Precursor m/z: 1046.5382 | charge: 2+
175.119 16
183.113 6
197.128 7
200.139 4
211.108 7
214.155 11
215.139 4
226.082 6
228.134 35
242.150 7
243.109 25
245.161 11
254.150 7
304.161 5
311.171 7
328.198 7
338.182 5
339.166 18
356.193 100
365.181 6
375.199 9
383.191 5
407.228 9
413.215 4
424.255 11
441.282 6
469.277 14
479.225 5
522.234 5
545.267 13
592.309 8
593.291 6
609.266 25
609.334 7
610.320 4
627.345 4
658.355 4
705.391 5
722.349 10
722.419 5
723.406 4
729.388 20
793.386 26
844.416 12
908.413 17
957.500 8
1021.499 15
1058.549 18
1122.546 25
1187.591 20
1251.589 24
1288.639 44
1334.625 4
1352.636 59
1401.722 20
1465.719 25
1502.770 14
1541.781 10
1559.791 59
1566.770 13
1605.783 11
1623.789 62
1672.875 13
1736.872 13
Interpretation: LNQIGTLTETLDAISM(+15.99)AER
How sure: 0.99
Could also be: none in contention
Theoretical neutral mass: 2091.0518 Da
Matched intensity: 90%
Bond coverage: 17 of 18
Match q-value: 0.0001
Protein: Enolase (eno, F4LQU7)
Taxon: Tepidanaerobacter acetatoxydans
Order taken from the database: L1-N2
Matched peaks: y1+ = 175.119; internal-TL-H2O = 197.128; a2+ = 200.139; b2-NH3+ = 211.108; internal-QI-CO = 214.155; internal-TL = 215.139; b2+ = 228.134; internal-QI = 242.150; internal-NQ = 243.109; y2+ = 304.161; a3+ = 328.198; b3-H2O+ = 338.182; b3-NH3+ = 339.166; b3+ = 356.193; y3+ = 375.199; internal-NQIG = 413.215; a4+ = 441.282; b4+ = 469.277; y4+ = 522.234; y5-CH4SO+ = 545.267; y5+ = 609.266; b6-H2O+ = 609.334; b6-NH3+ = 610.320; b6+ = 627.345; y6-CH4SO+ = 658.355; y6+ = 722.349; b7-H2O+ = 722.419; b7-NH3+ = 723.406; y7-CH4SO+ = 729.388; y7+ = 793.386; y8-CH4SO+ = 844.416; y8+ = 908.413; y9-CH4SO+ = 957.500; y9+ = 1021.499; y10-CH4SO+ = 1058.549; y10+ = 1122.546; y11-CH4SO+ = 1187.591; y11+ = 1251.589; y12-CH4SO+ = 1288.639; y12-H2O+ = 1334.625; y12+ = 1352.636; y13-CH4SO+ = 1401.722; y13+ = 1465.719; y14-CH4SO+ = 1502.770; y15-CH4SO+ = 1559.791; y14+ = 1566.770; y15-H2O+ = 1605.783; y15+ = 1623.789; y16-CH4SO+ = 1672.875; y16+ = 1736.872

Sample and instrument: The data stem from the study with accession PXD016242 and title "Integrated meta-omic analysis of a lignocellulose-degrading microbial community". Conditions of this sample: organism: SEM1b microbial consortium (Ruminiclostridium thermocellum, Coprothermobacter proteolyticus, Methanothermobacter thermautotrophicus and others); material: cells from culture; medium: spruce cellulose medium; time: 23 h. Proteins were digested with trypsin. MS instrument: Q Exactive | fragmentation: HCD.